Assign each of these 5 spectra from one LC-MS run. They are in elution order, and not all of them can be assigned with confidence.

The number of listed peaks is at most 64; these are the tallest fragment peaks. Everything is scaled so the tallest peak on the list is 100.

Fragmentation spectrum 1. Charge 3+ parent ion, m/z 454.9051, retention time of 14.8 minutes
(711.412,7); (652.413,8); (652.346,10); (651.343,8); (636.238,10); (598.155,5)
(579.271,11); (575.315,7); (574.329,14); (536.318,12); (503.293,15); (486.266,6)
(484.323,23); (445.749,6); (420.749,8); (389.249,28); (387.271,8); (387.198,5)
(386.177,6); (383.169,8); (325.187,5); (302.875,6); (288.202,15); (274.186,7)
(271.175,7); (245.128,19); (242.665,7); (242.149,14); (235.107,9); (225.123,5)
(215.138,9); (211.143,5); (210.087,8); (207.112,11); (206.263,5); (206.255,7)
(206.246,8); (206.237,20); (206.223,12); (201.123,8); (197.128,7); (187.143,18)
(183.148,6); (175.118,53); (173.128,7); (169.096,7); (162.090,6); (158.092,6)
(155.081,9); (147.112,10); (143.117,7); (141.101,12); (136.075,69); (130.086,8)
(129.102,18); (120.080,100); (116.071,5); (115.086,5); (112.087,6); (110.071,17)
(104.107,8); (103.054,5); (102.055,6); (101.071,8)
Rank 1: IQTQ(deam)PGYANTLR (prob. 75%); else something else (prob. 25%)
Neutral mass: 1361.693 Da
Marked peaks:
(711.412,7) none; (652.413,8) none; (652.346,10) none; (651.343,8) none; (636.238,10) none; (598.155,5) none
(579.271,11) none; (575.315,7) none; (574.329,14) y5; (536.318,12) none; (503.293,15) y4; (486.266,6) y4-NH3
(484.323,23) none; (445.749,6) none; (420.749,8) none; (389.249,28) y3; (387.271,8) none; (387.198,5) none
(386.177,6) none; (383.169,8) none; (325.187,5) b3-H2O; (302.875,6) none; (288.202,15) y2; (274.186,7) none
(271.175,7) y2-NH3; (245.128,19) none; (242.665,7) none; (242.149,14) b2; (235.107,9) none; (225.123,5) b2-NH3
(215.138,9) none; (211.143,5) none; (210.087,8) none; (207.112,11) none; (206.263,5) none; (206.255,7) none
(206.246,8) none; (206.237,20) none; (206.223,12) none; (201.123,8) none; (197.128,7) none; (187.143,18) none
(183.148,6) none; (175.118,53) y1; (173.128,7) none; (169.096,7) none; (162.090,6) none; (158.092,6) y1-NH3
(155.081,9) none; (147.112,10) none; (143.117,7) none; (141.101,12) none; (136.075,69) imm Y; (130.086,8) none
(129.102,18) none; (120.080,100) none; (116.071,5) none; (115.086,5) none; (112.087,6) imm R-NH3; (110.071,17) none
(104.107,8) none; (103.054,5) none; (102.055,6) none; (101.071,8) imm Q

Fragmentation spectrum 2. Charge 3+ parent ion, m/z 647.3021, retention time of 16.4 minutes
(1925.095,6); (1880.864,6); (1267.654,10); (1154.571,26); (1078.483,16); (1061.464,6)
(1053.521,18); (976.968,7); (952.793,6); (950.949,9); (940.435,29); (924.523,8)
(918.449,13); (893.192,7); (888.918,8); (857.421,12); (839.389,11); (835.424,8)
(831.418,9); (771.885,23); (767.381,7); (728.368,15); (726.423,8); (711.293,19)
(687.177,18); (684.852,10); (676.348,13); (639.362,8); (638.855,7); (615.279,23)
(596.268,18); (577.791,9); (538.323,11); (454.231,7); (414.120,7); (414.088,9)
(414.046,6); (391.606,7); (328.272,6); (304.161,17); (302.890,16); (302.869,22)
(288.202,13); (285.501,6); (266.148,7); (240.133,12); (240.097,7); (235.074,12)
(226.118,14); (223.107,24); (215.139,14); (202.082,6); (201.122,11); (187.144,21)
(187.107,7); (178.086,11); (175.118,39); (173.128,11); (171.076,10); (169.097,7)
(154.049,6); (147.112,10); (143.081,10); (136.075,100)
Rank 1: YSM(ox)SSTLTLTKDEYER (prob. 99%)
Elemental formula: C82H130N20O32S
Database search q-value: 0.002
Neutral mass: 1938.884 Da
Cleavage: one end was not made by the enzyme
Residues whose order the peaks leave open: S2-M3, E13-Y14
Marked peaks:
(1925.095,6) none; (1880.864,6) none; (1267.654,10) y10; (1154.571,26) y9; (1078.483,16) none; (1061.464,6) none
(1053.521,18) y8; (976.968,7) none; (952.793,6) none; (950.949,9) none; (940.435,29) y7; (924.523,8) none
(918.449,13) none; (893.192,7) none; (888.918,8) y15++; (857.421,12) none; (839.389,11) y6; (835.424,8) none
(831.418,9) none; (771.885,23) y13++; (767.381,7) none; (728.368,15) y12++; (726.423,8) none; (711.293,19) y5
(687.177,18) none; (684.852,10) y11++; (676.348,13) none; (639.362,8) none; (638.855,7) none; (615.279,23) none
(596.268,18) y4; (577.791,9) y9++; (538.323,11) none; (454.231,7) none; (414.120,7) none; (414.088,9) none
(414.046,6) none; (391.606,7) none; (328.272,6) none; (304.161,17) y2; (302.890,16) none; (302.869,22) none
(288.202,13) none; (285.501,6) none; (266.148,7) none; (240.133,12) none; (240.097,7) none; (235.074,12) internal SM(ox)
(226.118,14) none; (223.107,24) a2; (215.139,14) internal TL; (202.082,6) none; (201.122,11) none; (187.144,21) internal TL-CO
(187.107,7) none; (178.086,11) none; (175.118,39) y1; (173.128,11) none; (171.076,10) none; (169.097,7) none
(154.049,6) none; (147.112,10) none; (143.081,10) none; (136.075,100) imm Y

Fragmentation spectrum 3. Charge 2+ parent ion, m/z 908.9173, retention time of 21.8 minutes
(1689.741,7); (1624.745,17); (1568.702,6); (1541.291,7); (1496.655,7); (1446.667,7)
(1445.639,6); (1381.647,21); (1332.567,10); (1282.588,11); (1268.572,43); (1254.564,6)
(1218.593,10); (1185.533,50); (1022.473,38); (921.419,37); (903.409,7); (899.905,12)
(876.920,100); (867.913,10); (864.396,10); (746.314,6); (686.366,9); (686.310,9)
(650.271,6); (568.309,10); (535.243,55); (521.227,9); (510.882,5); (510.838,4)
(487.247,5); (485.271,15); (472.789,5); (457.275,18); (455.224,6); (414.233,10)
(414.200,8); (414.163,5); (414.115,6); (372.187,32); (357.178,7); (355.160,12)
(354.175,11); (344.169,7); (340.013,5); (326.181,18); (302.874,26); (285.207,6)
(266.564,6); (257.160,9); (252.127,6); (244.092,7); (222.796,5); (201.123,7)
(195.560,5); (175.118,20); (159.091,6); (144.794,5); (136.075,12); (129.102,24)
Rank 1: KGADIM(ox)YTGTLDC(pam)WR (prob. 75%); else something else (prob. 25%)
Neutral mass: 1815.820 Da
Marked peaks:
(1689.741,7) none; (1624.745,17) y14-CH4SO; (1568.702,6) none; (1541.291,7) none; (1496.655,7) none; (1446.667,7) none
(1445.639,6) y11; (1381.647,21) y11-CH4SO; (1332.567,10) y10; (1282.588,11) b12; (1268.572,43) y10-CH4SO; (1254.564,6) none
(1218.593,10) b12-CH4SO; (1185.533,50) y9; (1022.473,38) y8; (921.419,37) y7; (903.409,7) y7-H2O; (899.905,12) precursor-H2O++
(876.920,100) precursor-CH4SO++; (867.913,10) none; (864.396,10) y6; (746.314,6) none; (686.366,9) none; (686.310,9) none
(650.271,6) y4; (568.309,10) b6-CH4SO; (535.243,55) y3; (521.227,9) none; (510.882,5) none; (510.838,4) none
(487.247,5) none; (485.271,15) b5; (472.789,5) none; (457.275,18) a5; (455.224,6) none; (414.233,10) none
(414.200,8) none; (414.163,5) none; (414.115,6) none; (372.187,32) b4; (357.178,7) internal GADI; (355.160,12) b4-NH3
(354.175,11) b4-H2O; (344.169,7) y2-NH3; (340.013,5) none; (326.181,18) none; (302.874,26) none; (285.207,6) none
(266.564,6) none; (257.160,9) b3; (252.127,6) none; (244.092,7) internal GAD; (222.796,5) none; (201.123,7) none
(195.560,5) none; (175.118,20) y1; (159.091,6) imm W; (144.794,5) none; (136.075,12) imm Y; (129.102,24) none

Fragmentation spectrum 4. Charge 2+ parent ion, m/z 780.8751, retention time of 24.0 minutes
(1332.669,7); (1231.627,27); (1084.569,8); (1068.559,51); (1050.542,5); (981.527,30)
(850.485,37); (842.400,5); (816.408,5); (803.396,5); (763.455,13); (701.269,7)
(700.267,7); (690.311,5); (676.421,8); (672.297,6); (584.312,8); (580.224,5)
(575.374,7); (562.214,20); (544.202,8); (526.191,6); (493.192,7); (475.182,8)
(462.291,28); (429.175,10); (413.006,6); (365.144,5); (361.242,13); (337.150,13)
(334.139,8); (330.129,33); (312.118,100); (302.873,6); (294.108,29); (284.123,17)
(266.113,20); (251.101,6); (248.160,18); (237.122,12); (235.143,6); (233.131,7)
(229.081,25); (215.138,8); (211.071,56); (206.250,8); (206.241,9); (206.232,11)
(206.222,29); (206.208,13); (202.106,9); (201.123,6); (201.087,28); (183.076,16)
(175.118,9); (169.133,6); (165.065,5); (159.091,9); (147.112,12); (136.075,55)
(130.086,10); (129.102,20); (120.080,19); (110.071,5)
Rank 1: (+26)-DSTYSMSSTLTLTK (prob. 90%)
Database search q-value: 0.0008
Neutral mass: 1559.736 Da
Residues whose order the peaks leave open: D1-S2
Marked peaks:
(1332.669,7) y12; (1231.627,27) y11; (1084.569,8) none; (1068.559,51) y10; (1050.542,5) y10-H2O; (981.527,30) y9
(850.485,37) y8; (842.400,5) none; (816.408,5) none; (803.396,5) none; (763.455,13) y7; (701.269,7) none
(700.267,7) none; (690.311,5) none; (676.421,8) y6; (672.297,6) none; (584.312,8) none; (580.224,5) b5
(575.374,7) y5; (562.214,20) b5-H2O; (544.202,8) none; (526.191,6) none; (493.192,7) b4; (475.182,8) b4-H2O
(462.291,28) y4; (429.175,10) none; (413.006,6) none; (365.144,5) none; (361.242,13) y3; (337.150,13) none
(334.139,8) none; (330.129,33) b3; (312.118,100) b3-H2O; (302.873,6) none; (294.108,29) none; (284.123,17) none
(266.113,20) none; (251.101,6) internal YS; (248.160,18) y2; (237.122,12) none; (235.143,6) none; (233.131,7) none
(229.081,25) b2; (215.138,8) internal TL; (211.071,56) b2-H2O; (206.250,8) none; (206.241,9) none; (206.232,11) none
(206.222,29) none; (206.208,13) none; (202.106,9) none; (201.123,6) none; (201.087,28) a2; (183.076,16) none
(175.118,9) none; (169.133,6) none; (165.065,5) none; (159.091,9) none; (147.112,12) y1; (136.075,55) imm Y
(130.086,10) y1-NH3; (129.102,20) y1-H2O; (120.080,19) none; (110.071,5) none

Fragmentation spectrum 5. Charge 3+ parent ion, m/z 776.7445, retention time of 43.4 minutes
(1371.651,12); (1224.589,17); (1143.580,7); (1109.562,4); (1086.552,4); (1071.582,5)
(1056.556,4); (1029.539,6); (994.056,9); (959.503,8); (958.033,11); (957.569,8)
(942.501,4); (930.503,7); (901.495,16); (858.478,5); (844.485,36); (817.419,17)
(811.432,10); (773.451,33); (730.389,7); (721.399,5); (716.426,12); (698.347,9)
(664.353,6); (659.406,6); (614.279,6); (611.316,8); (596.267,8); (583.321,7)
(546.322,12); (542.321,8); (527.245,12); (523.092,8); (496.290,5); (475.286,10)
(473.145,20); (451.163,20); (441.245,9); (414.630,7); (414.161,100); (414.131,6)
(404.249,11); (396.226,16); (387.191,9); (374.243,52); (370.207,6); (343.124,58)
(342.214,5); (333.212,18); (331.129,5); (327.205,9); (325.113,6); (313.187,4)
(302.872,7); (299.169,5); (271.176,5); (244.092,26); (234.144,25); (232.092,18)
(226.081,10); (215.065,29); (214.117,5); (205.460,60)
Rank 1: M(ox)GDQALSFLKDFLAGGIAAAVSK via the M+2 peak (prob. 90%)
Elemental formula: C104H168N26O32S
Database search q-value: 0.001
Neutral mass: 2327.212 Da (M+2 peak)
Residues whose order the peaks leave open: M1-F12, S22-K23
Marked peaks:
(1371.651,12) none; (1224.589,17) none; (1143.580,7) none; (1109.562,4) none; (1086.552,4) none; (1071.582,5) none
(1056.556,4) none; (1029.539,6) none; (994.056,9) none; (959.503,8) none; (958.033,11) none; (957.569,8) y11
(942.501,4) none; (930.503,7) none; (901.495,16) none; (858.478,5) none; (844.485,36) y10; (817.419,17) none
(811.432,10) none; (773.451,33) y9; (730.389,7) none; (721.399,5) none; (716.426,12) y8; (698.347,9) none
(664.353,6) none; (659.406,6) y7; (614.279,6) none; (611.316,8) none; (596.267,8) none; (583.321,7) none
(546.322,12) y6; (542.321,8) none; (527.245,12) none; (523.092,8) none; (496.290,5) none; (475.286,10) y5
(473.145,20) none; (451.163,20) none; (441.245,9) none; (414.630,7) none; (414.161,100) none; (414.131,6) none
(404.249,11) y4; (396.226,16) none; (387.191,9) none; (374.243,52) none; (370.207,6) none; (343.124,58) none
(342.214,5) none; (333.212,18) y3; (331.129,5) none; (327.205,9) none; (325.113,6) none; (313.187,4) none
(302.872,7) none; (299.169,5) none; (271.176,5) none; (244.092,26) none; (234.144,25) y2; (232.092,18) none
(226.081,10) none; (215.065,29) none; (214.117,5) none; (205.460,60) none

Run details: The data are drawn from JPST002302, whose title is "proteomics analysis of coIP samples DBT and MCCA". Sample from Mus musculus. The sample: genotype: wild type; treatment: anti-MCCA antibody pull-down. Proteolysis: trypsin. The mass spectrometer used was Q Exactive, with HCD as the fragmentation method.